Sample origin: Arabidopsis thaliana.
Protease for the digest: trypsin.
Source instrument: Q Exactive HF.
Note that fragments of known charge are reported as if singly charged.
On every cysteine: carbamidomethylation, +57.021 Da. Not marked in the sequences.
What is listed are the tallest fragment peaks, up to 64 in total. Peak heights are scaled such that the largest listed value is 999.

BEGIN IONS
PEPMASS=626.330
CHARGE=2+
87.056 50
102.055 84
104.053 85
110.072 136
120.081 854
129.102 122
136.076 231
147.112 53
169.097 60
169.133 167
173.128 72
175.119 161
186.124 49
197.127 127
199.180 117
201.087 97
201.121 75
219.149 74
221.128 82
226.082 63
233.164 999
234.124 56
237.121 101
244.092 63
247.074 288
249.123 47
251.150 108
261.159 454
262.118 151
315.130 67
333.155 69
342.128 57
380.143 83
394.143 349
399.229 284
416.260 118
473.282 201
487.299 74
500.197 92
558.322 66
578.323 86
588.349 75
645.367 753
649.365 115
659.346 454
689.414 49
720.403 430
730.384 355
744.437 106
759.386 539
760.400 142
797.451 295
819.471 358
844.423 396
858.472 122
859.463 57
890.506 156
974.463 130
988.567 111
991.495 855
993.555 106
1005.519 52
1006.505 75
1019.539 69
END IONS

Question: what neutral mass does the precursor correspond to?
1250.645 Da, obtained as 2 × (m/z − 1.00728).

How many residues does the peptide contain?
Residues: 11.

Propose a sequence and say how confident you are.
#1 FIFNAGEGLQR	99%

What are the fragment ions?
Imm-N 87.056, Imm-E 102.055, Imm-F 120.081, y1+ 175.119, int GEG-H2O 226.082, a2+ 233.164, int FN-CO 234.124, int GEG 244.092, b2+ 261.159, int FN 262.118, int AGEG 315.130, int FNA 333.155, y3+ 416.260, y4+ 473.282, y6+ 659.346, y7+ 730.384, y8+ 844.423, y9-NH3+ 974.463, y9+ 991.495

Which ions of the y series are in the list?
y1, y3, y4, y6, y7, y8 and y9.

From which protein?
tRNase Z TRZ3, mitochondrial (TRZ3, Q8VYS2), residues 129 to 139 (not unique: other genes encoding it, 6).